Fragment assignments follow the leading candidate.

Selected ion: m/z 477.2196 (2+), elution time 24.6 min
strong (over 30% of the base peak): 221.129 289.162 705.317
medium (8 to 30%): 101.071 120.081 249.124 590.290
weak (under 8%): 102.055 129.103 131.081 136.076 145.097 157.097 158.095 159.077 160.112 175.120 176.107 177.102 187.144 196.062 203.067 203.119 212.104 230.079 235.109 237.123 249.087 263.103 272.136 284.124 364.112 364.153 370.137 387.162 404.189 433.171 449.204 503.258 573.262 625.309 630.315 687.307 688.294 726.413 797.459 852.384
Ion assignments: 175.120 is y1 +R, 289.162 is y2 +N, 404.189 is y3 +D, 503.258 is y4 +V, 590.290 is y5 +S, 705.317 is y6 +D, 852.384 is y7 +F, 249.124 is b2 +TF, 364.153 is b3 +D, 158.095 is y1-17, 272.136 is y2-17, 387.162 is y3-17, 573.262 is y5-17, 687.307 is y6-18, 688.294 is y6-17, 433.171 is b4-18, 221.129 is a2, 203.067 is int. DS, 230.079 is int. DN, 235.109 is int. FD-28, 263.103 is int. FD, 449.204 is int. FDSV, 120.081 is imm(F)
First choice: TFDSVDNR
Posterior probability: 0.99
Modifications: none
Elemental formula: C39H60N12O16
Matched intensity: 85%
Bonds covered: 7 of 7
Protein: Protein capicua homolog (CIC, Q96RK0)
Protein positions: 2250-2257
Residues the ladder does not order: none

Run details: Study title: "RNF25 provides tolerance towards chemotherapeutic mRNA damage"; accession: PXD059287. Source organism: Homo sapiens. Experimental condition: strain: HAP1; material: cells; dose: 5 µM; time: 4 hours; extract: diGly (ubiquitin remnant) peptide enrichment. Proteolysis: trypsin. The fragmentation method was HCD, and the measurements were made on Q Exactive Plus.